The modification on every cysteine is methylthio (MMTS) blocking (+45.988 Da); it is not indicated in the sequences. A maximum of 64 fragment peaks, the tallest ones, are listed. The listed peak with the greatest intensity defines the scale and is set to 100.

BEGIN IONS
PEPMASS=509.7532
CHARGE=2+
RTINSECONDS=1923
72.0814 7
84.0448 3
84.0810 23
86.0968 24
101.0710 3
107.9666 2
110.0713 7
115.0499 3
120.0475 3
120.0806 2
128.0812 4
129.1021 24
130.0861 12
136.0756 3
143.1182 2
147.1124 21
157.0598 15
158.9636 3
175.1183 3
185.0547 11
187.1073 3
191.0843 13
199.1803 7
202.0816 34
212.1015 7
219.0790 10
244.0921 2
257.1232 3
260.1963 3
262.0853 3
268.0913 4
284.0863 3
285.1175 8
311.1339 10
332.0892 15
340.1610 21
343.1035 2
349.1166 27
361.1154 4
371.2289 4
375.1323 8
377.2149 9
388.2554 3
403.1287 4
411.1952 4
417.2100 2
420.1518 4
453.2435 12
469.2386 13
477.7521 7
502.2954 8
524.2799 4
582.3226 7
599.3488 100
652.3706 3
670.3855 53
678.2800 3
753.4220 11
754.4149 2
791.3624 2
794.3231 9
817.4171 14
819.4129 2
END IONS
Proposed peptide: SNM(+15.99)APNQLK
How sure: 99%
Mods: oxidation on M3
Formula: C41H71N13O15S
Error: +0.5 ppm
Explained intensity: 77%
Cleavages seen: 7 of 8
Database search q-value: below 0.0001
From protein: Polyamine transporter 3 (TPO3, Q06451)
Protein's organism: Saccharomyces cerevisiae
Order not shown by the fragments: S1-N2
Assignments: 599.3488 = y(5), 670.3855 = y(6), 202.0816 = b(2), 349.1166 = b(3), 129.1021 = y(1)-H2O, 86.0968 = immonium L/I, 84.0810 = immonium K-NH3, 147.1124 = y(1), 340.1610 = int PNQ, 332.0892 = b(3)-NH3, 817.4171 = y(7), 191.0843 = int M(+15.99)A-CO, 130.0861 = y(1)-NH3, 453.2435 = int PNQL, 753.4220 = y(7)-CH4SO, 185.0547 = b(2)-NH3, 219.0790 = int M(+15.99)A, 285.1175 = b(3)-CH4SO, 502.2954 = y(4), 582.3226 = y(5)-NH3, 212.1015 = int PN, 477.7521 = prec-CH4SO++, 371.2289 = y(3)-NH3, 411.1952 = int APNQ, 403.1287 = b(4)-NH3, 420.1518 = b(4), 388.2554 = y(3), 260.1963 = y(2), 262.0853 = int NM(+15.99), 101.0710 = immonium Q, 84.0448 = immonium Q-NH3

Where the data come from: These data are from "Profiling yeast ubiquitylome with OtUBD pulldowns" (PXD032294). Source organism: Saccharomyces cerevisiae. Yeast grown in YPD to mid-log phase and lysed by cryogrinding with NEM. Lysate was native or urea-denatured, then pulled down with OtUBD or control resin and eluted with glycine pH 2.5. Proteins were MMTS-alkylated, trypsin-digested and analysed by LC-MS/MS on a Q Exactive. Experimental condition: material: whole cell lysate, affinity pulldown eluate; medium: YPD; time: mid-exponential phase. Protease: trypsin. Acquired on Q Exactive.